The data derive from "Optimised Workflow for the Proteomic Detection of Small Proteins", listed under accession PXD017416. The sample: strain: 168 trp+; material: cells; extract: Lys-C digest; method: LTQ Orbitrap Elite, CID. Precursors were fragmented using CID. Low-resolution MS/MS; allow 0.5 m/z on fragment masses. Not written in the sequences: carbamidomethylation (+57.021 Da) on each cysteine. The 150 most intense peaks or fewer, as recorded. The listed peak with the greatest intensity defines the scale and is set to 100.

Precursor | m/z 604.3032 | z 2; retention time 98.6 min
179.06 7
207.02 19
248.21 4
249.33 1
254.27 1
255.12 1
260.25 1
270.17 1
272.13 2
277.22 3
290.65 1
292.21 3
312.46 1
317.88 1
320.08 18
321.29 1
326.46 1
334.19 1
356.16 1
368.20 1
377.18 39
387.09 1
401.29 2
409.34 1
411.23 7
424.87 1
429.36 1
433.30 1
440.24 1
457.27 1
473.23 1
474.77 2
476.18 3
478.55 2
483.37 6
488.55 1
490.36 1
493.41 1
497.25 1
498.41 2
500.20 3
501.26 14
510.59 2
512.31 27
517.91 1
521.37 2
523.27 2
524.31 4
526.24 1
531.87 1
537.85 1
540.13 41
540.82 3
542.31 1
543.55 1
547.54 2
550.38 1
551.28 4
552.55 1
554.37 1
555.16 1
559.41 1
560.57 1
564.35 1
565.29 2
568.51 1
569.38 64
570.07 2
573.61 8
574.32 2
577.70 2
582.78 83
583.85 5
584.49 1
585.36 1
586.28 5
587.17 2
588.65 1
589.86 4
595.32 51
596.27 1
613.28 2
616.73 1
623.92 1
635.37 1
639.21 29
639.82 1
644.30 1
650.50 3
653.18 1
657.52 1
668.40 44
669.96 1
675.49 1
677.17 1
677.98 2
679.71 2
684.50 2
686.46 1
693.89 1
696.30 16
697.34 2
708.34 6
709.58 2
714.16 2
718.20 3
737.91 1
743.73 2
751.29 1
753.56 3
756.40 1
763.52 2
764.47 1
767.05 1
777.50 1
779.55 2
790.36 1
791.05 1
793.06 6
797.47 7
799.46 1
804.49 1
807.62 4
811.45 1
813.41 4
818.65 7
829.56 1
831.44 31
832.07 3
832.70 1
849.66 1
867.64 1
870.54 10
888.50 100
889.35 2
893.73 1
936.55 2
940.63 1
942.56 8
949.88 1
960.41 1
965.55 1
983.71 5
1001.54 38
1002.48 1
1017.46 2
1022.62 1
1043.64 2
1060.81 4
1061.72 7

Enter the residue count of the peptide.
A total of 10 residues.

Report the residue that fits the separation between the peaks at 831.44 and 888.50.
The step is 57.06; glycine (G) has residue mass 57.02 and matches it.

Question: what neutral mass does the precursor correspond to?
1206.592 Da, found by subtracting 1.00728 from the m/z and multiplying the difference by 2.

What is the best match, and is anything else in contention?
(+43.01)-YIGYVGTYTK (confidence 90%)

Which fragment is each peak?
179.06 -> a1, 207.02 -> b1, 248.21 -> y2, 292.21 -> a2, 320.08 -> b2, 377.18 -> b3, 411.23 -> y3, 501.26 -> y9++, 512.31 -> y4, 540.13 -> b4, 551.28 -> y5-H2O, 569.38 -> y5, 595.32 -> precursor-H2O++, 639.21 -> b5, 668.40 -> y6, 696.30 -> b6, 697.34 -> b6 iso1, 797.47 -> b7, 813.41 -> y7-H2O, 831.44 -> y7, 870.54 -> y8-H2O, 888.50 -> y8, 889.35 -> y8 iso1, 942.56 -> b8-H2O, 1001.54 -> y9, 1002.48 -> y9 iso1

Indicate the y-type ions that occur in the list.
y2, y3, y4, y5, y6, y7, y8 and y9.

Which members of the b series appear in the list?
b1, b2, b3, b4, b5, b6 and b7.

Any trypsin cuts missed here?
Zero missed sites.

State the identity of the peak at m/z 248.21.
The signal at m/z 248.21 is annotated y2: the last 2 residues (TK), charge 1+.